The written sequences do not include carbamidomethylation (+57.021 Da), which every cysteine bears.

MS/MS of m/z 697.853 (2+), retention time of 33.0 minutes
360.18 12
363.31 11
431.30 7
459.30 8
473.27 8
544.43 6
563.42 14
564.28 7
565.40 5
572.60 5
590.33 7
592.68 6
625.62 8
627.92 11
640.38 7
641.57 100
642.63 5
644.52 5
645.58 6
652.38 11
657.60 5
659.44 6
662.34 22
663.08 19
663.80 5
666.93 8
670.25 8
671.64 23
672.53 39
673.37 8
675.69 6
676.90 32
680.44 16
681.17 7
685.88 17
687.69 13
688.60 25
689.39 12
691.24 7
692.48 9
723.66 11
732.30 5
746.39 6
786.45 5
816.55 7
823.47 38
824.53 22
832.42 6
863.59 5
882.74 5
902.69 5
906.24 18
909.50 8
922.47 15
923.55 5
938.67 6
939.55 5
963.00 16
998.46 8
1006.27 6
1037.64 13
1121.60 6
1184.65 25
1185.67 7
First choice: IPFDVMESISTR [99%]
Modifications: none
Chemical formula: C61H99N15O20S
Intensity explained: 36%
Cleavages seen: 8 of 11
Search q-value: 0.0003
Precursor neutral mass: 1393.691 Da
Assignments: 363.31 is y3, 563.42 is y5, 692.48 is y6, 823.47 is y7, 922.47 is y8, 1037.64 is y9, 1184.65 is y10, 641.57 is y11(2+), 473.27 is b4, 832.42 is b7, 459.30 is y4-NH3, 544.43 is a5, 824.53 is y7+i, 923.55 is y8+i, 1185.67 is y10+i

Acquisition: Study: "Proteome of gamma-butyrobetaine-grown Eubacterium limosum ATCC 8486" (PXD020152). Origin (species): Eubacterium limosum. The digest was prepared with trypsin. Instrument for these spectra: Orbitrap Fusion. Low-resolution MS/MS; allow 0.5 m/z on fragment masses.